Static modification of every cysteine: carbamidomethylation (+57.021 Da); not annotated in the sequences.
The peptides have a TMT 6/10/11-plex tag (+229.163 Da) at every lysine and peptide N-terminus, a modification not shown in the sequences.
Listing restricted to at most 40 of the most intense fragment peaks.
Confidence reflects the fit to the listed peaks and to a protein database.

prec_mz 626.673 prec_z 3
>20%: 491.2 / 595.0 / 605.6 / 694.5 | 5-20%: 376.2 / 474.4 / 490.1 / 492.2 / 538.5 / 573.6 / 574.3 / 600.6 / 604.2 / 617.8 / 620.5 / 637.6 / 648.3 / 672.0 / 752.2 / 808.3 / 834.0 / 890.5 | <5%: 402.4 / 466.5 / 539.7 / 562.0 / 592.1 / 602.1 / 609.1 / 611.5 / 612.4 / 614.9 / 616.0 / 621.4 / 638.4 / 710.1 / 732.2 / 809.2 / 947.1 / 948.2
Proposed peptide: SAMADEIQAQLDK
Probability correct: 99%
Modified residues: only the fixed ones
Molecular formula: C74[13C]8H138N18[15N]2O27S
Theoretical neutral mass: 1876.9970 Da
Bond coverage: 6 of 12
Source protein: Spectrin beta chain (Sptbn4, Q8VIE5)
Residues: 2009-2021
Organism: Mus musculus
Measured neutral mass: 1876.997 Da
Assignments: y1 (376.2), b7++ (474.4), y2 (491.2), y2 iso1 (492.2), b8++ (538.5), b9++ (573.6), y3 (604.2), precursor-H2O+++ (620.5), b11++ (694.5), y4 (732.2), b12++ (752.2)

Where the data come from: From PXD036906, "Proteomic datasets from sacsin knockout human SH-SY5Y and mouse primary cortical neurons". Taxon: Mus musculus. Protein digestion was performed with trypsin. Fragmentation mode: CID. Fragments were measured at unit resolution, so match them within 0.5 m/z.